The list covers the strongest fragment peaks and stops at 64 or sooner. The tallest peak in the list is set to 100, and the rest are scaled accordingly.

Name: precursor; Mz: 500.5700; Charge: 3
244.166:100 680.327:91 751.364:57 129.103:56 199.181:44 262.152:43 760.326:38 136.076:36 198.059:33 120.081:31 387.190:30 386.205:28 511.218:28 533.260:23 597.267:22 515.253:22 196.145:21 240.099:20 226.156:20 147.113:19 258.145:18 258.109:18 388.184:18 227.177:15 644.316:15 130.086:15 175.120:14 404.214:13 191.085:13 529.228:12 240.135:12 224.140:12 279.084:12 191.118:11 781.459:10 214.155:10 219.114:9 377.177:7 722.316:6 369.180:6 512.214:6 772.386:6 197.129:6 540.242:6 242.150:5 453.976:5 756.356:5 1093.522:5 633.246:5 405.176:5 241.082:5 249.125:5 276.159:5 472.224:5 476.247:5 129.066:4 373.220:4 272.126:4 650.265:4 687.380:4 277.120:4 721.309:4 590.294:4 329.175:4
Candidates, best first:
1. M[+15.9949]MKENVAFEQEK - tentative
2. MM[+15.9949]KENVAFEQEK - tentative
The site of the modification is ambiguous.
Measured neutral mass: 1498.688 Da
Peak annotations (first sequence):
120.081: imm(F)
129.103: y1-H2O
130.086: y1-NH3
147.113: y1
258.145: y2-H2O
276.159: y2
279.084: b2
386.205: y3-H2O
387.190: y3-NH3
404.214: y3
405.176: int(FEQ)
472.224: b4-CH4SO
533.260: y4
650.265: b5
680.327: y5
751.364: y6
1093.522: y9

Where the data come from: Sample organism: Homo sapiens. Proteins were digested with trypsin. The technique used to fragment the peptides was HCD.